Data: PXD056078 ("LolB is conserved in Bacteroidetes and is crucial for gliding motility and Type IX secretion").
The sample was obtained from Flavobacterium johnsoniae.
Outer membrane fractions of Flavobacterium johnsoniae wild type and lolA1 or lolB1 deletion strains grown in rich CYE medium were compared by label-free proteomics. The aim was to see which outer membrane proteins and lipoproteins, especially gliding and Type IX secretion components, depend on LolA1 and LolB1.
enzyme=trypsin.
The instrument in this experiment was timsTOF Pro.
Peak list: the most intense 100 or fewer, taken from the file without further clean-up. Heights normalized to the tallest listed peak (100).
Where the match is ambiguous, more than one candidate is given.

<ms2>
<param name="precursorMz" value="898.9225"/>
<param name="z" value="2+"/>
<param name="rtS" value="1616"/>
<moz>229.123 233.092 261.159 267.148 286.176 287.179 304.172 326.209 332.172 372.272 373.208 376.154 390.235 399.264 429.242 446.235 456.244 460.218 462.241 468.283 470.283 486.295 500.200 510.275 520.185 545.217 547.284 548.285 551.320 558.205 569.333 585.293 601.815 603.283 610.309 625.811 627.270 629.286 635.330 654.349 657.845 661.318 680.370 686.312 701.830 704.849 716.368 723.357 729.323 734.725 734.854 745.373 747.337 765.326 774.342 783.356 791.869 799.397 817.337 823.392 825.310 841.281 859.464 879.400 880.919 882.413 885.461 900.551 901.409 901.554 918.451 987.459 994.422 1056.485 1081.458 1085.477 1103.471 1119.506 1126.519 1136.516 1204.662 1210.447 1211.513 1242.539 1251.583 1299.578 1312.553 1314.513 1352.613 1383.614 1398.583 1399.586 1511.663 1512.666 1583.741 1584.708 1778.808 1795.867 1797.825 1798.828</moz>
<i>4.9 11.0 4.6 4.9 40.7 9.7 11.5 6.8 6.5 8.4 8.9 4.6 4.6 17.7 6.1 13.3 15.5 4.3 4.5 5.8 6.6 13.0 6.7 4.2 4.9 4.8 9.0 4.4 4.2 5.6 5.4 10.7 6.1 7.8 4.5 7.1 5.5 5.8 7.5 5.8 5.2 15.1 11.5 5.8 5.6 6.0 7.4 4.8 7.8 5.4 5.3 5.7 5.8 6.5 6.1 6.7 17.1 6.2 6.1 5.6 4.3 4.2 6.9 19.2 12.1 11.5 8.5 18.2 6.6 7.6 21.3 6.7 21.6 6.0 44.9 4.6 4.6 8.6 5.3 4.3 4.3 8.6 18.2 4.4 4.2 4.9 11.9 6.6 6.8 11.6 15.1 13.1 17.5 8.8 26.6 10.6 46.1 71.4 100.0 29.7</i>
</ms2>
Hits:
1. TIAISTESDSMNTAAER, probability 0.99
Modifications: none
Monoisotopic mass: 1795.8258 Da
Mass error: +2.6 ppm
Explained intensity: 29%
Bond coverage: 9 of 16
From protein: Flotillin (SAMN05444388_10855, A0A1M5R9L7)
Position in protein: 94-110
Species: Flavobacterium johnsoniae
Observed mass: 1795.830 Da
Order not fixed by the main ion series: T1-A3, T6-E7, S10-M11, A14-R17
Matched peaks: 286.176 b3; 287.179 b3 isotope; 373.208 int AIST; 399.264 b4; 446.235 y4; 468.283 b5-H2O; 486.295 b5; 547.284 y5; 548.285 y5 isotope; 569.333 b6-H2O; 661.318 y6; 747.337 y14-H2O++; 879.400 y8; 918.451 b9; 987.459 b10-H2O; 994.422 y9; 1081.458 y10; 1136.516 b11; 1398.583 y13; 1399.586 y13 isotope; 1511.663 y14; 1512.666 y14 isotope